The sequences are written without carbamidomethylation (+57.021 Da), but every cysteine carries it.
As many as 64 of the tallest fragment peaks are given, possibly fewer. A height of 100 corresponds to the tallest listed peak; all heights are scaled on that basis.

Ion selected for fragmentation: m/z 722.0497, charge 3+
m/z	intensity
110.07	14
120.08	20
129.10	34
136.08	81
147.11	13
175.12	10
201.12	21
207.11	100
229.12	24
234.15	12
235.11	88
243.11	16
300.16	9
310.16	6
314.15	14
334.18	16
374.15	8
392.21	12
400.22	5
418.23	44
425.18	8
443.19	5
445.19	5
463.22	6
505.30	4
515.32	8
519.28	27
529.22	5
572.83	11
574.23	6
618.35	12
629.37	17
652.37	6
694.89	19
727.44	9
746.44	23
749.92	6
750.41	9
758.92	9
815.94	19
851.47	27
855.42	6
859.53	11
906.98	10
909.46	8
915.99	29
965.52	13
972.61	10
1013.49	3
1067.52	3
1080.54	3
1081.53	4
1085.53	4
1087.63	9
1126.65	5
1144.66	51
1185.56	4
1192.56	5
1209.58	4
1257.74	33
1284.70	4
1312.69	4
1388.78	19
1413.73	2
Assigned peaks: 147.11 y1; 234.15 y2; 418.23 y4; 519.28 y5; 618.35 y6; 746.44 y7; 859.53 y8; 972.61 y9; 1087.63 y10; 1144.66 y11; 572.83 y11++; 1257.74 y12; 629.37 y12++; 1388.78 y13; 694.89 y13++; 758.92 y14++; 815.94 y15++; 851.47 y16++; 915.99 y17++; 965.52 y18++; 235.11 b2; 334.18 b3; 463.22 b4; 129.10 y1-H2O; 400.22 y4-H2O; 1126.65 y11-H2O; 749.92 y14-H2O++; 750.41 y14-NH3++; 906.98 y17-H2O++; 207.11 a2; 201.12 int. VT; 229.12 int. VE; 243.11 int. NQ; 300.16 int. VEA; 314.15 int. ANQ; 374.15 int. NQM; 443.19 int. EANQ; 445.19 int. ANQM; 136.08 imm(Y)
Peptide matches:
1) AYVEANQMLGDLIKVTPSSK, probability 99%
Molecular formula: C95H158N24O31S; Calculated monoisotopic mass: 2163.1246 Da; Precursor error: +1.3 ppm; Protein match: Pyruvate carboxylase, mitochondrial (PC, P11498); Residues: 893-912; Taxon: Homo sapiens; Observed mass: 2163.127 Da

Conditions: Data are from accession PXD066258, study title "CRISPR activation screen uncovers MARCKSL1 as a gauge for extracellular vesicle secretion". Biological source: Homo sapiens. Protein digestion was performed with trypsin. Fragmentation = HCD.